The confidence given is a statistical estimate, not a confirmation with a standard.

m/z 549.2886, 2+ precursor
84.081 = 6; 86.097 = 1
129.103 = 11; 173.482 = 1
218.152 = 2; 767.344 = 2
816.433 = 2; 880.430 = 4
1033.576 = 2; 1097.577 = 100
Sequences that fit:
#1 KQM[Oxidation]ESFLKA (90%)
Modified residues: oxidation on M3
Formula: C48H80N12O15S
Precursor error: +3.6 ppm
Intensity explained: 12%
Bond coverage: 2 of 8
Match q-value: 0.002
Protein match: Kinesin-like protein KIF22 (KIF22, Q14807)
Order taken from the database: K1-F6, K8-A9
Annotated peaks: {"84.08": "K-NH3 immonium", "86.10": "L/I immonium", "218.15": "y2", "767.34": "b6", "880.43": "b7"}

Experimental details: The sample analysed here came from Homo sapiens. Recorded for this sample: run type: fraction series; strain: SK-N-MC expressing HLA-A*02:01; material: cells; health: Ewing sarcoma; treatment: untreated; extract: HLA class I peptides (bb7.2 immunoprecipitation); fraction: 8. No protease step here; the peptides were measured undigested. Measured on Orbitrap Fusion.